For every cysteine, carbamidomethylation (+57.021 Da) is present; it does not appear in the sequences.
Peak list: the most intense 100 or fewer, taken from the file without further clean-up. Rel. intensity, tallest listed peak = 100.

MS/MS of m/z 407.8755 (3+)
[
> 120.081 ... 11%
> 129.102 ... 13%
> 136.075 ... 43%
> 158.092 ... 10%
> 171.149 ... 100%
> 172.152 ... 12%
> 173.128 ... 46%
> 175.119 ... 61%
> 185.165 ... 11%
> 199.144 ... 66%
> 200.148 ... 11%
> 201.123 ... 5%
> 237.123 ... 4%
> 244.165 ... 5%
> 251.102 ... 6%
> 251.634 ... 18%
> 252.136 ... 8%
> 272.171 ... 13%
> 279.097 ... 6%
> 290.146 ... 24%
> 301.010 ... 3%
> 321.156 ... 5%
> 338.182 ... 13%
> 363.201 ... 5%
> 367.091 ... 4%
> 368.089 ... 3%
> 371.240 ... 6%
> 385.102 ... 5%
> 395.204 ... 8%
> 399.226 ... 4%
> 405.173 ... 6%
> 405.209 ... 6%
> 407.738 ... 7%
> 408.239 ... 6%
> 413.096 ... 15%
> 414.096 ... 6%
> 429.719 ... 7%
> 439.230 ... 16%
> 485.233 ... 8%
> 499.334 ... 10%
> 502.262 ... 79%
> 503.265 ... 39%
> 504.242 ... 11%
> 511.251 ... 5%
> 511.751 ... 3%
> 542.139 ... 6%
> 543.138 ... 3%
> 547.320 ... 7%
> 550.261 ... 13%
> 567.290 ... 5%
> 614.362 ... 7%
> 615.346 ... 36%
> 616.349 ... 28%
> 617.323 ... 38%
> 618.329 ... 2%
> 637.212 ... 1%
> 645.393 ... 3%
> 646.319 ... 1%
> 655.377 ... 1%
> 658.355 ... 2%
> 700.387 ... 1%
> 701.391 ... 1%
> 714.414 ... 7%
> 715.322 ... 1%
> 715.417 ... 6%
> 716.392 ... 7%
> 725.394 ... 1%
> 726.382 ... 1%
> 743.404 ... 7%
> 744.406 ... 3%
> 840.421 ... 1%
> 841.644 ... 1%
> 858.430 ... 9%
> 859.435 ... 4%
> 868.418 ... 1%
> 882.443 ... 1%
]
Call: SLYDEDKVPR
Conf.: 99%
Modifications: none
Calculated monoisotopic mass: 1220.6037 Da
Mass error: +0.8 ppm
Explained intensity: 26%
Matched peaks: [(175.12, "y1"), (272.17, "y2"), (371.24, "y3"), (499.33, "y4"), (614.36, "y5"), (743.40, "y6"), (858.43, "y7"), (429.72, "y7++"), (511.25, "y8++"), (201.12, "b2"), (158.09, "y1-NH3"), (725.39, "y6-H2O"), (726.38, "y6-NH3"), (363.20, "y6-H2O++"), (840.42, "y7-H2O"), (173.13, "a2"), (136.08, "Imm-Y"), (511.75, "y8++ isotope"), (744.41, "y6 isotope"), (859.44, "y7 isotope")]

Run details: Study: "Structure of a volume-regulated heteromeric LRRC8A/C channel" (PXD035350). The study's record names Homo sapiens and Mus musculus. Protein cleavage by trypsin. For these measurements the instrument was Orbitrap Exploris 480.